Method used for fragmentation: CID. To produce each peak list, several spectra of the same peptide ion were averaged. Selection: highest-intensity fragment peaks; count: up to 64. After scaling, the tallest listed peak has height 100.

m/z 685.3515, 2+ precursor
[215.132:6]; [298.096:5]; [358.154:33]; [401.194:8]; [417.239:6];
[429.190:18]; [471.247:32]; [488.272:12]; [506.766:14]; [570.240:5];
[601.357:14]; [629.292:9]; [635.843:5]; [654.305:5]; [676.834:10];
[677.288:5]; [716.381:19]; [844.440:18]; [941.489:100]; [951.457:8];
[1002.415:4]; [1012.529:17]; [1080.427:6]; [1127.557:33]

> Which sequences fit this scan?
LEDAPQDLALER
Probability: 99%
Runners-up: n/a

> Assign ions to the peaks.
{"215.132": "a2", "358.154": "b3", "401.194": "a4", "417.239": "y3", "429.190": "b4", "471.247": "y8 2+", "488.272": "y4", "506.766": "y9 2+", "601.357": "y5", "654.305": "b6", "676.834": "parent-NH3 2+", "716.381": "y6", "844.440": "y7", "941.489": "y8", "1012.529": "y9", "1127.557": "y10"}

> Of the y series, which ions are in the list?
y3, y4, y5, y6, y7, y8, y9 and y10.

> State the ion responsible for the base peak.
The peak at m/z 941.489 belongs to y8, i.e. the last 8 residues (PQDLALER), charge 1+.

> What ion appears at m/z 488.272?
The signal at m/z 488.272 corresponds to y4, namely the last 4 residues (ALER), charge 1+.